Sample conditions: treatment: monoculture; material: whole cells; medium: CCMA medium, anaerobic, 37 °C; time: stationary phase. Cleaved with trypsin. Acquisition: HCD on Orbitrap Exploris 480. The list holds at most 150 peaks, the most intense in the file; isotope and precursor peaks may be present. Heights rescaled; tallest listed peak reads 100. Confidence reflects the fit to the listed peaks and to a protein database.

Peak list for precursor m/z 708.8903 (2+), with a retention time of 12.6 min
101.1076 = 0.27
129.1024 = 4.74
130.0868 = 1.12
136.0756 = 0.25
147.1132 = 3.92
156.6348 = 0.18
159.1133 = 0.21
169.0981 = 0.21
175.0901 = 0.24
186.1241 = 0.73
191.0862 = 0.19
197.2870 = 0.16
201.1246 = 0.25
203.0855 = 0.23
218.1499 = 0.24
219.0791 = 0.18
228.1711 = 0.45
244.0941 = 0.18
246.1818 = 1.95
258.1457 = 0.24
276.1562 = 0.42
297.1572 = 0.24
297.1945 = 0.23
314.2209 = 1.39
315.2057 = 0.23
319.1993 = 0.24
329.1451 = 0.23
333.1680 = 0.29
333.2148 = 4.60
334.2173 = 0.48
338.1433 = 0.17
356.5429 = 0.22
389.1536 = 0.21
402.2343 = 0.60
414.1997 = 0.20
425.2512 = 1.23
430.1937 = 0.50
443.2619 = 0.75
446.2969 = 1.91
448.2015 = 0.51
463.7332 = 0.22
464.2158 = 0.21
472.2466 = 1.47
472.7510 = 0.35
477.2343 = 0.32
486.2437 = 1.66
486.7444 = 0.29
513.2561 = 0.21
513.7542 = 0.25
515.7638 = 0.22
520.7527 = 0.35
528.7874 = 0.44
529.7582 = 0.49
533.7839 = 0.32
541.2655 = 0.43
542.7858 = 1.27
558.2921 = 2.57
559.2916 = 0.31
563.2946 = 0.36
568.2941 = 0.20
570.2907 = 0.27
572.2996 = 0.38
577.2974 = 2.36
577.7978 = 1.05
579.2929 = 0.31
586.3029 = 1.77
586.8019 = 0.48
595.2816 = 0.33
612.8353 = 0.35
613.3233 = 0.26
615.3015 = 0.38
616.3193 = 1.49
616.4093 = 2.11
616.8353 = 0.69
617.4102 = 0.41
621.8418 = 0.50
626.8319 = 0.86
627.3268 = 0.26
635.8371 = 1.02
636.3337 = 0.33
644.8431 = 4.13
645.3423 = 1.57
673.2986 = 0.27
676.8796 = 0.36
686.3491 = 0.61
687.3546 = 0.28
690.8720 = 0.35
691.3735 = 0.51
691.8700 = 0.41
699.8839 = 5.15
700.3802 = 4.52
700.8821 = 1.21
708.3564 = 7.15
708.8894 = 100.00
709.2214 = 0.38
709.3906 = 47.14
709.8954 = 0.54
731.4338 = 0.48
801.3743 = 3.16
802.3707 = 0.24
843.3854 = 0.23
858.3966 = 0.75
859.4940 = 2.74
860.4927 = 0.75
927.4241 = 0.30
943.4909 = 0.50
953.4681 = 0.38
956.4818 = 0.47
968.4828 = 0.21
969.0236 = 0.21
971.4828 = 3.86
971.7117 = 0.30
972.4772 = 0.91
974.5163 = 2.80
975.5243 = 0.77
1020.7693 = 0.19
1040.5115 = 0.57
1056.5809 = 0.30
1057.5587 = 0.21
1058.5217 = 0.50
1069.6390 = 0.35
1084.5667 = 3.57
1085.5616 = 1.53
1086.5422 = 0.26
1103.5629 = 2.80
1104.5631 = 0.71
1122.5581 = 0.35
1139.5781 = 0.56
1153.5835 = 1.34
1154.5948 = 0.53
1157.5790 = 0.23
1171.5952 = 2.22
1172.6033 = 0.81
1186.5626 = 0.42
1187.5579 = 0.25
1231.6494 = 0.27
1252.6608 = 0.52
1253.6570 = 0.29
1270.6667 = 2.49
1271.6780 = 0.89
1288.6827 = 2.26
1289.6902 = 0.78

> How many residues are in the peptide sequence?
14 amino acid residues.

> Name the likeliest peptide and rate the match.
KGKEDGADGIISVK 99%

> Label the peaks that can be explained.
101.11 [a1+]; 129.10 [y1-H2O+]; 130.09 [y1-NH3+]; 147.11 [y1+]; 169.10 [b2-NH3+]; 186.12 [b2+]; 201.12 [IS internal]; 228.17 [y2-H2O+]; 244.09 [DGA internal]; 246.18 [y2+]; 258.15 [KE internal]; 297.19 [b3-NH3+]; 314.22 [b3+]; 315.21 [y3-H2O+]; 333.21 [y3+]; 334.22 [y3+ isotope]; 425.25 [b4-H2O+]; 430.19 [GKED internal]; 443.26 [b4+]; 446.30 [y4+]; 477.23 [b10-H2O++]; 486.24 [b10++]; 486.74 [b10++ isotope]; 533.78 [b11-H2O++]; 541.27 [b5-NH3+]; 542.79 [b11++]; 558.29 [b5+]; 559.29 [b5+ isotope]; 577.30 [b12-H2O++]; 577.80 [b12-H2O++ isotope]; 586.30 [b12++]; 586.80 [b12++ isotope]; 616.41 [y6+]; 617.41 [y6+ isotope]; 626.83 [b13-H2O++]; 635.84 [b13++]; 636.33 [b13++ isotope]; 644.84 [y13++]; 645.34 [y13++ isotope]; 686.35 [b7+]; 687.35 [b7+ isotope]; 699.88 [precursor-H2O++]; 700.38 [precursor-H2O++ isotope]; 700.88 [precursor-H2O++ 2nd isotope]; 708.89 [precursor++]; 709.39 [precursor++ isotope]; 709.90 [precursor++ 2nd isotope]; 731.43 [y7+]; 801.37 [b8+]; 802.37 [b8+ isotope]; 858.40 [b9+]; 859.49 [y9+]; 860.49 [y9+ isotope]; 943.49 [a10+]; 953.47 [b10-H2O+]; 971.48 [b10+]; 974.52 [y10+]; 975.52 [y10+ isotope]; 1084.57 [b11+]; 1085.56 [b11+ isotope]; 1086.54 [y11-NH3+]; 1103.56 [y11+]; 1104.56 [y11+ isotope]; 1153.58 [b12-H2O+]; 1154.59 [b12-H2O+ isotope]; 1171.60 [b12+]; 1172.60 [b12+ isotope]; 1231.65 [y12+]; 1252.66 [b13-H2O+]; 1253.66 [b13-H2O+ isotope]; 1270.67 [b13+]; 1271.68 [b13+ isotope]; 1288.68 [y13+]; 1289.69 [y13+ isotope]